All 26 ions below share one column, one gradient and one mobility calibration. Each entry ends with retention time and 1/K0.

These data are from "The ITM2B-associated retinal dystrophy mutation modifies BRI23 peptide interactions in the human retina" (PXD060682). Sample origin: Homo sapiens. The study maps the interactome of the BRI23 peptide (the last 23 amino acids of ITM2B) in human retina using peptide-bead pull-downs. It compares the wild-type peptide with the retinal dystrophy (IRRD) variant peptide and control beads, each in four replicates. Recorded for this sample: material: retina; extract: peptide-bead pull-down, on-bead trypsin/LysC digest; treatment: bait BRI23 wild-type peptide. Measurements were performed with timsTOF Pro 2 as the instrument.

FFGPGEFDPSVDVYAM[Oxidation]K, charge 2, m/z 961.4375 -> 1/K0 1.151, RT 39.2 min
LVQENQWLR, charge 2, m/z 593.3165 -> 1/K0 0.914, RT 23.9 min
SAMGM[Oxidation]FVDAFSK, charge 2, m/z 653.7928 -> 1/K0 0.947, RT 38.7 min
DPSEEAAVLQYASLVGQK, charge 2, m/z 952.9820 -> 1/K0 1.142, RT 40.2 min
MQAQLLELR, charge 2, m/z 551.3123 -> 1/K0 0.894, RT 29.2 min
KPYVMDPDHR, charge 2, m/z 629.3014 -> 1/K0 0.904, RT 9.0 min
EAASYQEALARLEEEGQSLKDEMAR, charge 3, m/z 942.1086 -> 1/K0 1.127, RT 41.4 min
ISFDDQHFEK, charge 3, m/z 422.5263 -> 1/K0 0.751, RT 18.8 min
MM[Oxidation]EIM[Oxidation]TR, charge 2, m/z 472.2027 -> 1/K0 0.824, RT 12.6 min
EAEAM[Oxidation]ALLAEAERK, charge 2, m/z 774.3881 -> 1/K0 1.100, RT 33.5 min
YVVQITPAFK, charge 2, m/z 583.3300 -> 1/K0 0.904, RT 30.2 min
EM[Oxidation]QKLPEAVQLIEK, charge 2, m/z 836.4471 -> 1/K0 1.091, RT 31.3 min
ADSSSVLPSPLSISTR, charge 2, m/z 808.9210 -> 1/K0 1.053, RT 32.4 min
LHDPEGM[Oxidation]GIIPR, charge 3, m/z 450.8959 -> 1/K0 0.795, RT 23.0 min
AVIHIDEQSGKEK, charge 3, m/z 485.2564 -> 1/K0 0.784, RT 9.6 min
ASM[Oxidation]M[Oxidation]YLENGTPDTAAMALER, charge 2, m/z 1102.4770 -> 1/K0 1.234, RT 31.4 min
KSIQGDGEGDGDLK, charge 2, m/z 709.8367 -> 1/K0 0.982, RT 7.1 min
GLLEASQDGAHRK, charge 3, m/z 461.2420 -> 1/K0 0.756, RT 9.0 min
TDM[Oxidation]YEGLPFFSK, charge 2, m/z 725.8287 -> 1/K0 0.993, RT 38.9 min
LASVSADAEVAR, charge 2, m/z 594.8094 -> 1/K0 0.919, RT 14.1 min
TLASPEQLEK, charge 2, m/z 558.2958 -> 1/K0 0.872, RT 15.7 min
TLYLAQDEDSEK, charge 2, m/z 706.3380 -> 1/K0 0.991, RT 16.9 min
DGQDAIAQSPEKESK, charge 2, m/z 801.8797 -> 1/K0 1.093, RT 8.0 min
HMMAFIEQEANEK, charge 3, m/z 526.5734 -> 1/K0 0.840, RT 23.9 min
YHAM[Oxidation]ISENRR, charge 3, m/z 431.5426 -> 1/K0 0.752, RT 7.6 min
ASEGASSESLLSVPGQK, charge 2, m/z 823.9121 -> 1/K0 1.049, RT 23.1 min